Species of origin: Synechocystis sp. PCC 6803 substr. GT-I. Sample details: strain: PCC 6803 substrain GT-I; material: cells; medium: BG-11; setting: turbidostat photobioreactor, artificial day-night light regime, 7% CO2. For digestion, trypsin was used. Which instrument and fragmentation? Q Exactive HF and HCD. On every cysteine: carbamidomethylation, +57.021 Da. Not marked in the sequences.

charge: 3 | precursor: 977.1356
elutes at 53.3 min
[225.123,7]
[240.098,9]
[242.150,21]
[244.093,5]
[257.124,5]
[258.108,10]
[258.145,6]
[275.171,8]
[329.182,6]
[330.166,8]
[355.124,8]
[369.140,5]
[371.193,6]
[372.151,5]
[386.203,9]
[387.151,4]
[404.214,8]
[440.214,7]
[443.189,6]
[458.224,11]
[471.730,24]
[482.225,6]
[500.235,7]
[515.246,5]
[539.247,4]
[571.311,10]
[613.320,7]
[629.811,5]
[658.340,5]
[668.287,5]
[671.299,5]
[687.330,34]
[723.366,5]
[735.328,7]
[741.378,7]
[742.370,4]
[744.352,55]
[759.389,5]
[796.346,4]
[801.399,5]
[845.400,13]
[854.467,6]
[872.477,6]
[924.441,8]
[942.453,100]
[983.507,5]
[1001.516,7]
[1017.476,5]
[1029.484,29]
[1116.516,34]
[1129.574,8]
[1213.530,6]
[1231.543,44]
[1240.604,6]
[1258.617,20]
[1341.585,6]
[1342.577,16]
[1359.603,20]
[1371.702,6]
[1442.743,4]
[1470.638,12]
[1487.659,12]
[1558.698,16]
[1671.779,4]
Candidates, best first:
#1 LQSELSTLEQELAQQDSSPTGPGEEQK, very high, 99%
Mods: none | Chemical formula: C121H197N33O51 | Error: +0.5 ppm | Intensity explained: 93% | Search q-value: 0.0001 | Measured neutral mass: 2928.385 Da
Peaks accounted for: 942.453: y9 | 744.352: y7 | 1231.543: y12 | 687.330: y6 | 1116.516: y11 | 1029.484: y10 | 471.730: y9++ | 242.150: b2 | 1359.603: y13 | 1258.617: b11 | 1342.577: y13-NH3 | 1558.698: y15 | 845.400: y8 | 1487.659: y14 | 1470.638: y14-NH3 | 458.224: b4 | 571.311: b5 | 258.108: int. EQ | 240.098: int. EQ-H2O | 386.203: y3-H2O | 404.214: y3 | 330.166: int. SEL | 275.171: y2 | 1129.574: b10 | 924.441: y9-H2O | 1001.516: b9 | 735.328: y14-H2O++ | 741.378: b7-H2O | 440.214: b4-H2O | 500.235: int. LEQE | 225.123: b2-NH3 | 872.477: b8 | 371.193: int. LEQ | 329.182: b3 | 854.467: b8-H2O | 1240.604: b11-H2O | 1371.702: b12 | 1213.530: y12-H2O | 1341.585: y13-H2O | 443.189: int. AQQD | 258.145: y2-NH3 | 983.507: b9-H2O | 515.246: y10++ | 372.151: int. QQD | 658.340: b6 | 759.389: b7 | 671.299: y13-H2O++ | 257.124: int. QQ | 369.140: int. EQE-H2O | 244.093: int. QD | 1442.743: b13 | 387.151: int. EQE | 539.247: int. PTGPGE | 1671.779: y16